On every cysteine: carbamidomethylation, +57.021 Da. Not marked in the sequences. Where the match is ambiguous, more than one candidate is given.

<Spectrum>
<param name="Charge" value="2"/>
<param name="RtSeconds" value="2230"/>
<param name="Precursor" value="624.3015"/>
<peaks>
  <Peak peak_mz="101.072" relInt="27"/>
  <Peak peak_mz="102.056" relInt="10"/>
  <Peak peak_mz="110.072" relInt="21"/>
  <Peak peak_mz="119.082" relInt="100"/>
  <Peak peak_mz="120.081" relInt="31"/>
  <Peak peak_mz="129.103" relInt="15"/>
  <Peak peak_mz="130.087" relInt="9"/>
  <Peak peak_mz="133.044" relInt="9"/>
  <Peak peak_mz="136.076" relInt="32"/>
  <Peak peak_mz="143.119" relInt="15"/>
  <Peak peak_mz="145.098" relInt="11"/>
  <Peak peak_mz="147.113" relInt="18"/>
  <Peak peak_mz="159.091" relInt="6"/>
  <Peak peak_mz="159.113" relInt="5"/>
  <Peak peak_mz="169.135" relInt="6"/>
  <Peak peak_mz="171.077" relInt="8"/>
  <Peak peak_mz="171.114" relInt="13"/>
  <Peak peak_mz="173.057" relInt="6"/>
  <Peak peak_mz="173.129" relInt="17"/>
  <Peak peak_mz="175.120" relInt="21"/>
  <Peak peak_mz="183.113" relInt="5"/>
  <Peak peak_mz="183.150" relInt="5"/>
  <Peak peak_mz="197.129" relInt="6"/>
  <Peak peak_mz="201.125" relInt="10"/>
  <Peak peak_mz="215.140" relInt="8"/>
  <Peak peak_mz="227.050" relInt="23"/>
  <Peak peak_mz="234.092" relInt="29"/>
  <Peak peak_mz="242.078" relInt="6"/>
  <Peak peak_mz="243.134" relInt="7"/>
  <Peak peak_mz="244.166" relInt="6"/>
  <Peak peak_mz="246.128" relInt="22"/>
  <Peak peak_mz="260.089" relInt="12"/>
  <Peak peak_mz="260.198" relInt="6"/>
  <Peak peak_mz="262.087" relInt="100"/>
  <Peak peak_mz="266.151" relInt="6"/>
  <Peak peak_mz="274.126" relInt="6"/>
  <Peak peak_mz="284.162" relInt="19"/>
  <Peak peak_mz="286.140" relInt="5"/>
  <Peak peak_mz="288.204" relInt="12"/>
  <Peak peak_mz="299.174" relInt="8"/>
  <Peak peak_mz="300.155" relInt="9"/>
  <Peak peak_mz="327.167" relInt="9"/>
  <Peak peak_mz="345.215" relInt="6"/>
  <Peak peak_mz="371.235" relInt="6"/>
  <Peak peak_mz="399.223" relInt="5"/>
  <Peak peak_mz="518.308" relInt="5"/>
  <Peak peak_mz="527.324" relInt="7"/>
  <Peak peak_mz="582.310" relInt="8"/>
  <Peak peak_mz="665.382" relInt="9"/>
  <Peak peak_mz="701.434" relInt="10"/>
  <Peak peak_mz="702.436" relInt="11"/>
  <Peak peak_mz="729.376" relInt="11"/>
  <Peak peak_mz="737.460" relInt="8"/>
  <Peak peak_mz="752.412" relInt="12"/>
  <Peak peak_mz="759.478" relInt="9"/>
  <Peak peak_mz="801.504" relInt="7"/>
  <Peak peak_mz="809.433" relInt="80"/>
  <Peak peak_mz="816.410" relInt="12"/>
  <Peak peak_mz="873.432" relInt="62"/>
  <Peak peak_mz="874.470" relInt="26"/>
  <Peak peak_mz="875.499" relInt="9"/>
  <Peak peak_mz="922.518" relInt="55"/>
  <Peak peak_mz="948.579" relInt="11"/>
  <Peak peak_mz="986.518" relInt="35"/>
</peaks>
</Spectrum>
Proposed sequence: TCIGSFFM[Oxidation]LR (confidence 0.99)
PTMs: oxidation on M8
Calculated monoisotopic mass: 1246.5839 Da
Mass error: +3.7 ppm
Cleavages seen: 7 of 9
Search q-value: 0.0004
Protein: Uncharacterized protein (LOC100064703, F6RP73)
Position in protein: 97-106
Protein's organism: Equus caballus
Residues the ladder does not order: T1-C2, F7-M8
What each peak is: {"120.081": "immonium F", "133.044": "immonium C(cam)", "175.120": "y1", "234.092": "a2", "262.087": "b2", "288.204": "y2", "518.308": "y4-64", "582.310": "y4", "665.382": "y5-64", "729.376": "y5", "752.412": "y6-64", "809.433": "y7-64", "816.410": "y6", "873.432": "y7", "922.518": "y8-64", "986.518": "y8"}

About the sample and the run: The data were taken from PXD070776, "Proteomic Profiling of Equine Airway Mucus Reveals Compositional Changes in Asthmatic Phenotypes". The sample was obtained from Equus caballus. Digest: trypsin. Spectra were recorded on Q Exactive HF using HCD fragmentation.